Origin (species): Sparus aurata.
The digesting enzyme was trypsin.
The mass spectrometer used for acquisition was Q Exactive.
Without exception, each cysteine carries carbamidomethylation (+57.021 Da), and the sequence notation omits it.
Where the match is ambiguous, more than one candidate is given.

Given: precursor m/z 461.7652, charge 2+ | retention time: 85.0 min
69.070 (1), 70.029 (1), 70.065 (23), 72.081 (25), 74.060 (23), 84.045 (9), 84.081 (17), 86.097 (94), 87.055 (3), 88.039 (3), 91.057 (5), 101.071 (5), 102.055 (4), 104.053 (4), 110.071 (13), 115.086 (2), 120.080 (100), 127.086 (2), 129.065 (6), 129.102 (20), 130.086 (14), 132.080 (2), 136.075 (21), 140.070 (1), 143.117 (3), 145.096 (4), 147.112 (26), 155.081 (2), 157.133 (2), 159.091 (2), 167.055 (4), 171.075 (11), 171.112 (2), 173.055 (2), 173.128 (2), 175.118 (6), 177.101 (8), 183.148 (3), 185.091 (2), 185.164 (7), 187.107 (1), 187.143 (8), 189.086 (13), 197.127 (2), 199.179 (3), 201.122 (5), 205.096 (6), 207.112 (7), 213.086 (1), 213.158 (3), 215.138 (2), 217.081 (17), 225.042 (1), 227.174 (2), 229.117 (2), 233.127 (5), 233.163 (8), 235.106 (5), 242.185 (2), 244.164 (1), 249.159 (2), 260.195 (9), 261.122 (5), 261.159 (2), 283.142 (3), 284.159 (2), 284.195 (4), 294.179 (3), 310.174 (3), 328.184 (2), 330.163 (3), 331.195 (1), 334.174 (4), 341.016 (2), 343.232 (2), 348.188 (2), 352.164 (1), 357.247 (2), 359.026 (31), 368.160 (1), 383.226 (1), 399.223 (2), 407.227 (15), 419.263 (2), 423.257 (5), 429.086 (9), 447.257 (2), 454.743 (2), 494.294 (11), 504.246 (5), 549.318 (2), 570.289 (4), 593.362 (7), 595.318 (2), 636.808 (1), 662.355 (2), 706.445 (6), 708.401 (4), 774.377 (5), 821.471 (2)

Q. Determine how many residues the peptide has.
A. Length: 8 residues.

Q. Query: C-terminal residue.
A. The residue is lysine (K).

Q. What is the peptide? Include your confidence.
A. TDLVAYLK
How sure: 0.99
Could also be: none

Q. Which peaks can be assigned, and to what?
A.
  147.112 y1+
  260.195 y2+
  423.257 y3+
  494.294 y4+
  593.362 y5+
  706.445 y6+
  821.471 y7+
  217.081 b2+
  330.163 b3+
  129.102 y1-H2O+
  130.086 y1-NH3+
  242.185 y2-H2O+
  74.060 a1+
  189.086 a2+
  284.195 internal-LVA
  328.184 internal-DLV
  334.174 internal-VAY
  348.188 internal-AYL
  399.223 internal-DLVA
  447.257 internal-LVAY
  72.081 imm V
  84.081 imm K-NH3
  86.097 imm L/I
  88.039 imm D
  136.075 imm Y

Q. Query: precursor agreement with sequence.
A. The error is -1.4 ppm, given a calculated m/z of 461.7658.

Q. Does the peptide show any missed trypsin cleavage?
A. No missed cleavages.

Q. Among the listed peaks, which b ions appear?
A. b2 and b3.